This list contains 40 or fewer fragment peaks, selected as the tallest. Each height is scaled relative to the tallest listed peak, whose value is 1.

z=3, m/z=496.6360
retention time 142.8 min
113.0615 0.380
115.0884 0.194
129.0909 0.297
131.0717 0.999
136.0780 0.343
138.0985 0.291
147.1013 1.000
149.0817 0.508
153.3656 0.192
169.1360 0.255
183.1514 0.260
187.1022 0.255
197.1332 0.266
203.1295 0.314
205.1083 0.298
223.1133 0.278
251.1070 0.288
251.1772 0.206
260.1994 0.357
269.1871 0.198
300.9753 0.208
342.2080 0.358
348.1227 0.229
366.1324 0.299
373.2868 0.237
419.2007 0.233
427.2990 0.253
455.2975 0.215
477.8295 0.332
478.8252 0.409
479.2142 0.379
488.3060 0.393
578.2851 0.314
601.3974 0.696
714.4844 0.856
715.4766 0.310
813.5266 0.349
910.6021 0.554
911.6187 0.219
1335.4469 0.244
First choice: VDSYLPVILDIIK - 0.99
Mods: none
Molecular formula: C71H118N14O20
Monoisotopic mass: 1486.8647 Da
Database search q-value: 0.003
Source protein: Prosaposin (PSAP, P07602)
Residues: 110-122
Organism: Homo sapiens
Specificity: one end was not made by the enzyme
Order not shown by the fragments: V1-L5, P6-V7, I12-K13
Matched peaks: 136.08 = Imm-Y | 260.20 = y2 | 342.21 = ILD internal | 348.12 = DSY-H2O internal | 366.13 = DSY internal | 373.29 = y3 | 479.21 = DSYL internal | 488.31 = y4 | 578.29 = b5 | 601.40 = y5 | 714.48 = y6 | 910.60 = y8

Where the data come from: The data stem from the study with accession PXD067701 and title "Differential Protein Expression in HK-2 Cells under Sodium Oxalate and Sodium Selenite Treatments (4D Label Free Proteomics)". The sample was taken from Homo sapiens. Recorded for this sample: strain: HK-2; material: cells. Peptides were generated by digestion with trypsin. Recorded with HCD fragmentation (instrument: Q Exactive).